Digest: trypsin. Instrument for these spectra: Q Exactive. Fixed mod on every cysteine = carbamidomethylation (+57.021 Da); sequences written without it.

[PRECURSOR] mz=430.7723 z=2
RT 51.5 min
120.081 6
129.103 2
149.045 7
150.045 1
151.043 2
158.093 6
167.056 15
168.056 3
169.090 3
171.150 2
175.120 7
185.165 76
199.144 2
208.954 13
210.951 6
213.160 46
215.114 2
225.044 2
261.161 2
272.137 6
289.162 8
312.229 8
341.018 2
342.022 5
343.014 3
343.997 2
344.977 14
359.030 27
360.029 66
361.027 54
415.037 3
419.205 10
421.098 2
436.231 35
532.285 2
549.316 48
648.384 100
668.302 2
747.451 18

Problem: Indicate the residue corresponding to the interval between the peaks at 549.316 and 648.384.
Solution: The gap is 99.068, which matches valine (V), residue mass 99.068.

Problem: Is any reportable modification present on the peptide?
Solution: No, nothing to report.

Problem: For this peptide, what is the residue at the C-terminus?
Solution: Arginine (R).

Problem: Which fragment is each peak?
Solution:
y1+ +R 175.120
y3+ +GG 289.162
y4+ +F 436.231
y5+ +L 549.316
y6+ +V 648.384
y7+ +V 747.451
b2+ +IV 213.160
b3+ +V 312.229
y1-NH3+ 158.093
y2-NH3+ 215.114
y3-NH3+ 272.137
y4-NH3+ 419.205
y5-NH3+ 532.285
a2+ 185.165
int VV-CO 171.150
int VV 199.144
int LF 261.161
immonium F 120.081

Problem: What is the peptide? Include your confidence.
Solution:
* IVVLFGGR	near certain, 99%